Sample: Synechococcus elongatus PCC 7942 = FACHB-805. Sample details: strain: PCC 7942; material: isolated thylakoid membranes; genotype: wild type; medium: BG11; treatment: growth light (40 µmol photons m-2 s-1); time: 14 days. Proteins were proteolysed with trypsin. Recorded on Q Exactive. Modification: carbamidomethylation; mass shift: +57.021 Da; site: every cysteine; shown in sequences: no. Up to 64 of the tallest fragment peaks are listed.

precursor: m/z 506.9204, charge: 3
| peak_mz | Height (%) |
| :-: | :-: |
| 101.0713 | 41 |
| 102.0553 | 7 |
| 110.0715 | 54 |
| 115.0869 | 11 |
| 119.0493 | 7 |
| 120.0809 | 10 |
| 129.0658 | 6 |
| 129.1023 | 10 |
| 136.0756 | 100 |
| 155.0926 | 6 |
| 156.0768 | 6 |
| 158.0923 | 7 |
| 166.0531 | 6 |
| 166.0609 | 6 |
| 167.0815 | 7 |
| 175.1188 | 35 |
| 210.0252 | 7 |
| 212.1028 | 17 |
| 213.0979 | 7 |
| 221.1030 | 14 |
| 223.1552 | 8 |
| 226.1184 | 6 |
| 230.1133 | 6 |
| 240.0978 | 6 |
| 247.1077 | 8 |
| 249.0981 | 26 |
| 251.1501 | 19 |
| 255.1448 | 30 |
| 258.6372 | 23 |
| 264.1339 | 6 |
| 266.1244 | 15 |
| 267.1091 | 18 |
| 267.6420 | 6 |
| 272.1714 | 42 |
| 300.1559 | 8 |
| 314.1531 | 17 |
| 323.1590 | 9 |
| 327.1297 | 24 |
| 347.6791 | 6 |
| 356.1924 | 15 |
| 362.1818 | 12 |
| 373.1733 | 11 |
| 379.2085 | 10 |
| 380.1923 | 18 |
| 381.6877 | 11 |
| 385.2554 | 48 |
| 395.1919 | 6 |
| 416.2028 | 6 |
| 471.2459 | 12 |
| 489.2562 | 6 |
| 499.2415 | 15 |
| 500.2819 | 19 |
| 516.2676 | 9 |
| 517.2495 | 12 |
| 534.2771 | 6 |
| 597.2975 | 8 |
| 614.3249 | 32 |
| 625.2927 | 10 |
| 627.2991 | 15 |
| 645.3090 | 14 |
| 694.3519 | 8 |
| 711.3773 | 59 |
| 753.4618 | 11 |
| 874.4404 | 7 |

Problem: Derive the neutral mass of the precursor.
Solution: M = (m/z − 1.00728) × 3 = 1517.739 Da.

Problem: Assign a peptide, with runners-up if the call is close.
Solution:
1. EHLHQYPNDIPR | 0.99

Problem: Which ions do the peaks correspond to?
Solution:
y1	175.1188
y2	272.1714
y3	385.2554
y4	500.2819
y5	614.3249
y6	711.3773
y6 2+	356.1924
y7	874.4404
b2	267.1091
b3	380.1923
b4	517.2495
b5	645.3090
b5 2+	323.1590
y1-NH3	158.0923
y2-NH3	255.1448
y5-NH3	597.2975
y6-NH3	694.3519
y6-NH3 2+	347.6791
b2-H2O	249.0981
b3-H2O	362.1818
b4-H2O	499.2415
b5-H2O	627.2991
b5-H2O 2+	314.1531
a1	102.0553
a4	489.2562
int. PN	212.1028
int. HL-CO	223.1552
int. HL	251.1501
int. HQ	266.1244
int. PND	327.1297
int. LHQ	379.2085
int. HLHQ	516.2676
Imm-Q	101.0713
Imm-H	110.0715
Imm-Y	136.0756

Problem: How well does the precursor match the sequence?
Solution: Since the calculated m/z is 506.9198, the error works out to +1.2 ppm.